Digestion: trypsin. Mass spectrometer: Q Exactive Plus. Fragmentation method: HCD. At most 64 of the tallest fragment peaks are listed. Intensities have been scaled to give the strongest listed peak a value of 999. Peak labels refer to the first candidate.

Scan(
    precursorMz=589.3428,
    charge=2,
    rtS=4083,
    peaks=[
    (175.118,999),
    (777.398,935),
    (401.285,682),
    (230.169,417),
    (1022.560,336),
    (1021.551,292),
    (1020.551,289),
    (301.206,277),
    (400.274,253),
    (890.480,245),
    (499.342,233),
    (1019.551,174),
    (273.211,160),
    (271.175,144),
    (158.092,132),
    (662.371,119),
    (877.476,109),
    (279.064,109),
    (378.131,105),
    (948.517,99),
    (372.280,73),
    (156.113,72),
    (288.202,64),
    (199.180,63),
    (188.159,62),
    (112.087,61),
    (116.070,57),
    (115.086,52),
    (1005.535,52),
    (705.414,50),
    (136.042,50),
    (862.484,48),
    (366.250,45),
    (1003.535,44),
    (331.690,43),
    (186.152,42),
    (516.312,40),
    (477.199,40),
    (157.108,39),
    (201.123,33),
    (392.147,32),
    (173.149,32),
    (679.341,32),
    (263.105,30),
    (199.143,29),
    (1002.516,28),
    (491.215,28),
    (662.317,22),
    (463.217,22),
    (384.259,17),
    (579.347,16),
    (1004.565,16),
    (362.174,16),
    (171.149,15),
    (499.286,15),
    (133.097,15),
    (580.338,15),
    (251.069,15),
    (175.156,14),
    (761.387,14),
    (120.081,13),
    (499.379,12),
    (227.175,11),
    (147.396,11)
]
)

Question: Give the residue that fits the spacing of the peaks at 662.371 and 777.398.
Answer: Measured gap 115.027 versus residue mass 115.027: a match to aspartate (D).

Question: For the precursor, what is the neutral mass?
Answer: First m/z − 1.00728, then × 2: 1176.671 Da.

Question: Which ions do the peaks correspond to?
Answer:
* 112.087 = immonium R-17
* 157.108 = y1-18
* 158.092 = y1-17
* 171.149 = internal VV-28
* 175.118 = y1
* 199.143 = internal VV
* 199.180 = internal LL-28
* 227.175 = internal LL
* 230.169 = cleaved tag
* 251.069 = internal M[+31.9898]D-28
* 263.105 = internal VM[+31.9898]
* 271.175 = y2-17
* 273.211 = a1
* 279.064 = internal M[+31.9898]D
* 288.202 = y2
* 301.206 = b1
* 362.174 = internal VVM[+31.9898]
* 372.280 = a2
* 378.131 = internal VM[+31.9898]D
* 384.259 = y3-17
* 392.147 = internal M[+31.9898]DL
* 400.274 = b2
* 401.285 = y3
* 477.199 = internal VVM[+31.9898]D
* 491.215 = internal VM[+31.9898]DL
* 499.286 = y4-17
* 499.342 = b3
* 516.312 = y4
* 580.338 = prec-18^2
* 662.317 = y5-17
* 662.371 = b4
* 679.341 = y5
* 761.387 = y6-17
* 777.398 = b5
* 862.484 = a6
* 877.476 = y7
* 890.480 = b6

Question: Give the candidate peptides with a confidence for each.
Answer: [+229.1629]-AVVM[+31.9898]DLLR (confidence 90%)

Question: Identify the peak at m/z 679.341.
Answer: The peak at m/z 679.341 comes from y5, that is, the last 5 residues (MDLLR), charge 1+.

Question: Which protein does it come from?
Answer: Acetyl-CoA carboxylase 1 (Acaca, Q5SWU9), residues 984 to 991.

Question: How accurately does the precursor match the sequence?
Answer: Referenced to the computed m/z of 589.3442, the error is -2.4 ppm.

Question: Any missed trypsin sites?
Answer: None.